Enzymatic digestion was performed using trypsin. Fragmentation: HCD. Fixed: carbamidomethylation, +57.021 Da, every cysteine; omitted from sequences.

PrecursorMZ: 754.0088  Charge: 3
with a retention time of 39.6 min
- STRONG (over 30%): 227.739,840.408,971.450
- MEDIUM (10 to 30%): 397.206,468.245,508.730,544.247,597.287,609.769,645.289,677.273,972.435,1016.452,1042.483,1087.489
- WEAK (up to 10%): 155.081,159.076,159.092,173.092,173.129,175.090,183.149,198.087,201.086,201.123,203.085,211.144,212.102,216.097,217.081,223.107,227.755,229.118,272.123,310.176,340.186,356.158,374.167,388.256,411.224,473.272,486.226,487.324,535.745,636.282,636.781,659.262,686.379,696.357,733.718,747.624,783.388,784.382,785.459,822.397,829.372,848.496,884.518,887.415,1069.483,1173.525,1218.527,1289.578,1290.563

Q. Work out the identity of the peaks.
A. 310.176 = y(2), 397.206 = y(3), 468.245 = y(4), 597.287 = y(5), 696.357 = y(6), 783.388 = y(7), 840.408 = y(8), 971.450 = y(9), 486.226 = y(9)++, 1042.483 = y(10), 1173.525 = y(11), 159.076 = b(2), 374.167 = b(4), 677.273 = b(7), 887.415 = b(9), 1016.452 = b(10), 1087.489 = b(11), 1218.527 = b(12), 822.397 = y(8)-H2O, 356.158 = b(4)-H2O, 659.262 = b(7)-H2O, 1069.483 = b(11)-H2O, 173.092 = internal EA-CO, 175.090 = internal AM-CO, 183.149 = internal PL-CO, 198.087 = internal SQ-H2O, 201.086 = internal EA, 201.123 = internal VE-CO, 203.085 = internal AM, 211.144 = internal PL, 216.097 = internal SQ, 217.081 = internal TD, 229.118 = internal VE, 340.186 = internal PLE, 411.224 = internal PLEA

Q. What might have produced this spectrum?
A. ASSQSTDPLEAMAMGSVEASYK (99%)

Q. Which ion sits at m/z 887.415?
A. At m/z 887.415 the ion is b(9), which denotes the first 9 residues (ASSQSTDPL), charge 1+.